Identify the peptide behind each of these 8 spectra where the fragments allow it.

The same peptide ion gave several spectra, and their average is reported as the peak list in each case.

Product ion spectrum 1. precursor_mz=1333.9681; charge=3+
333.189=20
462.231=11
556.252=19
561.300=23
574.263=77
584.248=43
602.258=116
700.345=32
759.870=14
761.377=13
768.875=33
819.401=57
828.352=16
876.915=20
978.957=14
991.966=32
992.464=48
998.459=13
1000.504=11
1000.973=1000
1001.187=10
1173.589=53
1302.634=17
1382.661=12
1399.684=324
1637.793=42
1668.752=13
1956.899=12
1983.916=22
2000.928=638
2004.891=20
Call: TFDTHPEGLN[+0.9840]LAEVESAREQHGENKLPAQQPSPWW
Conf.: low, 50%
Next best: TFDTHPEGLNLAEVESAREQHGEN[+0.9840]KLPAQQPSPWW (very low, 5%); another sequence or form (low, 45%)
Peak annotations (first sequence):
333.189=20 none
462.231=11 none
556.252=19 none
561.300=23 none
574.263=77 a_5
584.248=43 b_5-H2O
602.258=116 b_5
700.345=32 none
759.870=14 none
761.377=13 none
768.875=33 none
819.401=57 y_14++
828.352=16 b_7
876.915=20 none
978.957=14 none
991.966=32 none
992.464=48 none
998.459=13 b_9
1000.504=11 none
1000.973=1000 none
1001.187=10 none
1173.589=53 y_20++
1302.634=17 none
1382.661=12 none
1399.684=324 none
1637.793=42 y_14
1668.752=13 none
1956.899=12 none
1983.916=22 none
2000.928=638 none
2004.891=20 none

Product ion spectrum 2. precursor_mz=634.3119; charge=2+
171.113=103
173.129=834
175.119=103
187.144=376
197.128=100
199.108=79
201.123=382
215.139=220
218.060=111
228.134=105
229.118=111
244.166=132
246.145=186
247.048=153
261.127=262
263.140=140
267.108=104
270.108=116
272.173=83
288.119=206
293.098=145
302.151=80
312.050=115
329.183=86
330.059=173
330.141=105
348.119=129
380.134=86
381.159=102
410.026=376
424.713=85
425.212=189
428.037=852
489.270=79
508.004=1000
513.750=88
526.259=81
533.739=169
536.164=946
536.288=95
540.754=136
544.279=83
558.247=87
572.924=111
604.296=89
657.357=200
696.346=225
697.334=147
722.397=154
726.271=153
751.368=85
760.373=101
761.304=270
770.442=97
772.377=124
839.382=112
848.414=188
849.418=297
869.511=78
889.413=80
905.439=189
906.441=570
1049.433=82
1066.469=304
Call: TINSQLDYSLN
Conf.: high, 90%
Next best: none
Theoretical neutral mass: 1266.6092 Da | Protein: Protein YdgA (ydgA, P77804) | Stretches of unproven order: T1-I2, S4-L6, Y8-S9, L10-N11
Peak annotations:
171.113=103 none
173.129=834 none
175.119=103 none
187.144=376 a_2
197.128=100 b_2-H2O
199.108=79 none
201.123=382 none
215.139=220 b_2
218.060=111 none
228.134=105 y_2-H2O
229.118=111 y_2-NH3
244.166=132 none
246.145=186 y_2
247.048=153 none
261.127=262 none
263.140=140 none
267.108=104 none
270.108=116 none
272.173=83 none
288.119=206 none
293.098=145 none
302.151=80 none
312.050=115 none
329.183=86 b_3
330.059=173 none
330.141=105 none
348.119=129 none
380.134=86 none
381.159=102 none
410.026=376 none
424.713=85 none
425.212=189 none
428.037=852 none
489.270=79 none
508.004=1000 none
513.750=88 none
526.259=81 b_5-H2O
533.739=169 none
536.164=946 none
536.288=95 none
540.754=136 none
544.279=83 none
558.247=87 none
572.924=111 none
604.296=89 none
657.357=200 b_6
696.346=225 none
697.334=147 none
722.397=154 none
726.271=153 none
751.368=85 none
760.373=101 none
761.304=270 none
770.442=97 none
772.377=124 b_7
839.382=112 none
848.414=188 none
849.418=297 none
869.511=78 none
889.413=80 none
905.439=189 none
906.441=570 none
1049.433=82 none
1066.469=304 none

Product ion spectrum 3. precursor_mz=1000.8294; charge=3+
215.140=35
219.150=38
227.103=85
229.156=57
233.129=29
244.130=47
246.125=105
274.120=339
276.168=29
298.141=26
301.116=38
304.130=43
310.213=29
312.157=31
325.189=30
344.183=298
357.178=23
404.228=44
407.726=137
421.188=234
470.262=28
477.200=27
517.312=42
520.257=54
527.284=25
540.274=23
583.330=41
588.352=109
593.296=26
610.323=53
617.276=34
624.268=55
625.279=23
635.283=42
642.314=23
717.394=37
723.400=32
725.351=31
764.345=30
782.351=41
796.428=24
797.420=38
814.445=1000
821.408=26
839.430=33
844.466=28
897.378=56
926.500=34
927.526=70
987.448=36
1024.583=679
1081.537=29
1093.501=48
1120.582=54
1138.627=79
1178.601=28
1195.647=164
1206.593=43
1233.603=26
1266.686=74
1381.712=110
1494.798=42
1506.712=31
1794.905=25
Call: SWFVDFDPVIDNALDAGNPIPEALQTR
Conf.: very high, 99%
Next best: none
Theoretical neutral mass: 2999.4665 Da | Stretches of unproven order: S1-W2, P8-V9, D11-A13, T26-R27
Peak annotations:
215.140=35 none
219.150=38 none
227.103=85 int. PE
229.156=57 none
233.129=29 none
244.130=47 none
246.125=105 a_2
274.120=339 b_2
276.168=29 y_2
298.141=26 int. PEA
301.116=38 int. DNA
304.130=43 none
310.213=29 int. PVI
312.157=31 int. DPV
325.189=30 int. NPI
344.183=298 none
357.178=23 int. LDAG
404.228=44 y_3
407.726=137 y_7++
421.188=234 b_3
470.262=28 none
477.200=27 int. VDFD
517.312=42 y_4
520.257=54 b_4
527.284=25 none
540.274=23 none
583.330=41 none
588.352=109 y_5
593.296=26 none
610.323=53 int. PVIDNA
617.276=34 b_5-H2O
624.268=55 none
625.279=23 none
635.283=42 b_5
642.314=23 none
717.394=37 y_6
723.400=32 none
725.351=31 none
764.345=30 b_6-H2O
782.351=41 b_6
796.428=24 y_7-H2O
797.420=38 y_7-NH3
814.445=1000 y_7
821.408=26 none
839.430=33 none
844.466=28 none
897.378=56 b_7
926.500=34 none
927.526=70 y_8
987.448=36 none
1024.583=679 y_9
1081.537=29 none
1093.501=48 b_9
1120.582=54 none
1138.627=79 y_10
1178.601=28 a_10
1195.647=164 y_11
1206.593=43 b_10
1233.603=26 none
1266.686=74 y_12
1381.712=110 y_13
1494.798=42 y_14
1506.712=31 none
1794.905=25 y_17

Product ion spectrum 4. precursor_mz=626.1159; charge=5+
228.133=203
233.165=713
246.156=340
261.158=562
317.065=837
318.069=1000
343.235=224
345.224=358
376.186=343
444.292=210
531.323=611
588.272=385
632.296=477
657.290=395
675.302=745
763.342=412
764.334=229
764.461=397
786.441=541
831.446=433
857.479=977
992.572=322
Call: TRTNN[+0.9840]SIASSHILALNYDHWHYSVVAR
Conf.: low, 50%
Next best: TRTN[+0.9840]NSIASSHILALNYDHWHYSVVAR (very low, 35%)
Protein: Nucleoside-specific channel-forming protein Tsx (tsx, P0A927)
Peak annotations (first sequence):
228.133=203 none
233.165=713 none
246.156=340 y_2
261.158=562 none
317.065=837 none
318.069=1000 none
343.235=224 none
345.224=358 y_3
376.186=343 none
444.292=210 y_4
531.323=611 y_5
588.272=385 b_5
632.296=477 none
657.290=395 b_6-H2O
675.302=745 b_6
763.342=412 none
764.334=229 none
764.461=397 none
786.441=541 none
831.446=433 y_7
857.479=977 none
992.572=322 none

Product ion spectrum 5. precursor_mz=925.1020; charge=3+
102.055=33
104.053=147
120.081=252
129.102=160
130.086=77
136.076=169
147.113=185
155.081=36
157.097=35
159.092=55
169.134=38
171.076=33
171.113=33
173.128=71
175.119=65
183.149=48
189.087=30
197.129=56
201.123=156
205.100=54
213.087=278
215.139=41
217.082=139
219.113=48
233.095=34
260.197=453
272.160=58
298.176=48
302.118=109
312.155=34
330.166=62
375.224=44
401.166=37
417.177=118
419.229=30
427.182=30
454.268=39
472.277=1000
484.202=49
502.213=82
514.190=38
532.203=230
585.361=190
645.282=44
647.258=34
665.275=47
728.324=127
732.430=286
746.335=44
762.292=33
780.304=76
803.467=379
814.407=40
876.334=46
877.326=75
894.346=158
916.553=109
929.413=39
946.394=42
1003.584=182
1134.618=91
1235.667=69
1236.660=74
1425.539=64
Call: TDIGDYDNPGFDDLTMSLAFLPDIK
Conf.: very high, 99%
Next best: none
Theoretical neutral mass: 2772.2840 Da | Protein: Periplasmic alpha-amylase (malS, P25718) | Stretches of unproven order: T1-D2, G4-D5, P9-D13
Peak annotations:
102.055=33 none
104.053=147 imm(M)
120.081=252 imm(F)
129.102=160 y_1-H2O
130.086=77 y_1-NH3
136.076=169 imm(Y)
147.113=185 y_1
155.081=36 int. PG
157.097=35 none
159.092=55 none
169.134=38 none
171.076=33 none
171.113=33 int. IG
173.128=71 int. SL-CO
175.119=65 none
183.149=48 none
189.087=30 a_2
197.129=56 int. LT-H2O
201.123=156 int. SL
205.100=54 int. GF
213.087=278 int. PD
215.139=41 int. LT
217.082=139 b_2
219.113=48 int. AF
233.095=34 int. TM
260.197=453 y_2
272.160=58 int. SLA
298.176=48 none
302.118=109 none
312.155=34 b_3-H2O
330.166=62 b_3
375.224=44 y_3
401.166=37 int. DIGD
417.177=118 int. PGFD
419.229=30 int. SLAF
427.182=30 none
454.268=39 y_4-H2O
472.277=1000 y_4
484.202=49 b_5-H2O
502.213=82 b_5
514.190=38 none
532.203=230 int. PGFDD
585.361=190 y_5
645.282=44 int. PGFDDL
647.258=34 none
665.275=47 b_6
728.324=127 none
732.430=286 y_6
746.335=44 none
762.292=33 b_7-H2O
780.304=76 b_7
803.467=379 y_7
814.407=40 none
876.334=46 b_8-H2O
877.326=75 b_8-NH3
894.346=158 b_8
916.553=109 y_8
929.413=39 none
946.394=42 none
1003.584=182 y_9
1134.618=91 y_10
1235.667=69 y_11
1236.660=74 y_11 iso1
1425.539=64 b_13

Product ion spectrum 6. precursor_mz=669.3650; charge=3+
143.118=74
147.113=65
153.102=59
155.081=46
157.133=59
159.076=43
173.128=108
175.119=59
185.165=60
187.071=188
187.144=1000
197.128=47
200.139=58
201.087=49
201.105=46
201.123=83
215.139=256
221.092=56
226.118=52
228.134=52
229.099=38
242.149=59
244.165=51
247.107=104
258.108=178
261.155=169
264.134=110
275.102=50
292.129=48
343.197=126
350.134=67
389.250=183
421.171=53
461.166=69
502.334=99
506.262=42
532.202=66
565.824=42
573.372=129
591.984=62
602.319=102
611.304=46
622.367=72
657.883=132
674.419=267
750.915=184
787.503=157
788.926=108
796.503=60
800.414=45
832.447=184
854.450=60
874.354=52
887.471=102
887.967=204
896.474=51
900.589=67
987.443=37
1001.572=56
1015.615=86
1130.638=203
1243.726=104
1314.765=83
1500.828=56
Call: TLQYGEALDDLLTAIKNK
Conf.: very high, 99%
Next best: none
Theoretical neutral mass: 2005.0732 Da | Protein: Dihydroorotate dehydrogenase (quinone) (pyrD, P0A7E1) | Stretches of unproven order: T1-L2, G5-E6
Peak annotations:
143.118=74 none
147.113=65 y_1
153.102=59 none
155.081=46 none
157.133=59 none
159.076=43 int. GE-CO
173.128=108 none
175.119=59 none
185.165=60 none
187.071=188 int. GE
187.144=1000 a_2
197.128=47 b_2-H2O
200.139=58 none
201.087=49 int. EA
201.105=46 none
201.123=83 none
215.139=256 b_2
221.092=56 int. YG
226.118=52 none
228.134=52 none
229.099=38 none
242.149=59 int. LQ
244.165=51 none
247.107=104 none
258.108=178 int. GEA
261.155=169 y_2
264.134=110 int. QY-CO
275.102=50 none
292.129=48 int. QY
343.197=126 b_3
350.134=67 int. YGE
389.250=183 y_3
421.171=53 int. YGEA
461.166=69 none
502.334=99 y_4
506.262=42 b_4
532.202=66 none
565.824=42 y_10++
573.372=129 y_5
591.984=62 none
602.319=102 none
611.304=46 none
622.367=72 y_11++
657.883=132 y_12++
674.419=267 y_6
750.915=184 y_14++
787.503=157 y_7
788.926=108 none
796.503=60 none
800.414=45 none
832.447=184 y_15++
854.450=60 none
874.354=52 none
887.471=102 y_16-H2O++
887.967=204 y_16-NH3++
896.474=51 y_16++
900.589=67 y_8
987.443=37 none
1001.572=56 none
1015.615=86 y_9
1130.638=203 y_10
1243.726=104 y_11
1314.765=83 y_12
1500.828=56 y_14

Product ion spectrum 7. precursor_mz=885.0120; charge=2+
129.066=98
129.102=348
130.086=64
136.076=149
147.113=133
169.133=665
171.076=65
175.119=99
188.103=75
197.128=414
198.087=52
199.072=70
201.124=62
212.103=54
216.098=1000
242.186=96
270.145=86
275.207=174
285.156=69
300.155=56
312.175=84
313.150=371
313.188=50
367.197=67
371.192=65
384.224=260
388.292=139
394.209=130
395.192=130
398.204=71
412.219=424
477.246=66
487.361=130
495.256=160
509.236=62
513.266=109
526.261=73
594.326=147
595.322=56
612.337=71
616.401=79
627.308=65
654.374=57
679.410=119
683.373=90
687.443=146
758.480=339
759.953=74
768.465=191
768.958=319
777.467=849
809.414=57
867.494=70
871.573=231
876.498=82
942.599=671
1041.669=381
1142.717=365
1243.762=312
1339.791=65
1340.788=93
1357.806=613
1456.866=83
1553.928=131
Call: TNPVNTTVAIAAEVLKK
Conf.: very high, 99%
Next best: none
Theoretical neutral mass: 1768.0094 Da | Protein: Malate dehydrogenase (mdh, P61889) | Stretches of unproven order: T1-N2, A9-I10
Peak annotations:
129.066=98 none
129.102=348 y_1-H2O
130.086=64 y_1-NH3
136.076=149 none
147.113=133 y_1
169.133=665 int. PV-CO
171.076=65 none
175.119=99 none
188.103=75 a_2
197.128=414 int. PV
198.087=52 b_2-H2O
199.072=70 b_2-NH3
201.124=62 int. TV
212.103=54 int. NP
216.098=1000 b_2
242.186=96 int. LK
270.145=86 none
275.207=174 y_2
285.156=69 a_3
300.155=56 int. AEV
312.175=84 none
313.150=371 b_3
313.188=50 none
367.197=67 none
371.192=65 int. AAEV
384.224=260 a_4
388.292=139 y_3
394.209=130 b_4-H2O
395.192=130 b_4-NH3
398.204=71 none
412.219=424 b_4
477.246=66 none
487.361=130 y_4
495.256=160 none
509.236=62 b_5-NH3
513.266=109 int. PVNTT
526.261=73 b_5
594.326=147 none
595.322=56 none
612.337=71 int. PVNTTV
616.401=79 y_5
627.308=65 b_6
654.374=57 none
679.410=119 y_13++
683.373=90 none
687.443=146 y_6
758.480=339 y_7
759.953=74 none
768.465=191 y_15-H2O++
768.958=319 y_15-NH3++
777.467=849 y_15++
809.414=57 b_8-H2O
867.494=70 none
871.573=231 none
876.498=82 precursor-NH3++
942.599=671 y_9
1041.669=381 y_10
1142.717=365 y_11
1243.762=312 y_12
1339.791=65 y_13-H2O
1340.788=93 y_13-NH3
1357.806=613 y_13
1456.866=83 y_14
1553.928=131 y_15

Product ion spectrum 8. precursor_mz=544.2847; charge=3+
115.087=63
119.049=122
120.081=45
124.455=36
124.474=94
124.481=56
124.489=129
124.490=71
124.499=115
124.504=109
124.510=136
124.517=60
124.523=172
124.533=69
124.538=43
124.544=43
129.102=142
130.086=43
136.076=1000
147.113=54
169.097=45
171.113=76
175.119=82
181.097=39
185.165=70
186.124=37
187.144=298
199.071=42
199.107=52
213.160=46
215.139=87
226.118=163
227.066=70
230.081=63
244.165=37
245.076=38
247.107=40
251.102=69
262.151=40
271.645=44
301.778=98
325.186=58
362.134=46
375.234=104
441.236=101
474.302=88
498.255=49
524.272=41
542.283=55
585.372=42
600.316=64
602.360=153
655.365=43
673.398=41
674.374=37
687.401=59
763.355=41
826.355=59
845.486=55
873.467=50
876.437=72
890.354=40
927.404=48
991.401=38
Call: TLPATGSESNAGAVISR
Conf.: high, 90%
Next best: none
Theoretical neutral mass: 1629.8322 Da | Protein: NADPH-dependent aldehyde reductase YqhD (yqhD, Q46856) | Stretches of unproven order: T1-L2, P3-N10, G12-A13
Peak annotations:
115.087=63 none
119.049=122 none
120.081=45 none
124.455=36 none
124.474=94 none
124.481=56 none
124.489=129 none
124.490=71 none
124.499=115 none
124.504=109 none
124.510=136 none
124.517=60 none
124.523=172 none
124.533=69 none
124.538=43 none
124.544=43 none
129.102=142 none
130.086=43 none
136.076=1000 none
147.113=54 none
169.097=45 none
171.113=76 none
175.119=82 y_1
181.097=39 none
185.165=70 none
186.124=37 none
187.144=298 a_2
199.071=42 none
199.107=52 none
213.160=46 none
215.139=87 b_2
226.118=163 none
227.066=70 none
230.081=63 none
244.165=37 none
245.076=38 none
247.107=40 none
251.102=69 none
262.151=40 y_2
271.645=44 none
301.778=98 none
325.186=58 none
362.134=46 none
375.234=104 y_3
441.236=101 none
474.302=88 y_4
498.255=49 none
524.272=41 none
542.283=55 none
585.372=42 none
600.316=64 none
602.360=153 y_6
655.365=43 none
673.398=41 y_7
674.374=37 none
687.401=59 none
763.355=41 none
826.355=59 none
845.486=55 none
873.467=50 none
876.437=72 none
890.354=40 none
927.404=48 none
991.401=38 none

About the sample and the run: Origin (species): Escherichia coli. MS2 fragmentation method: HCD.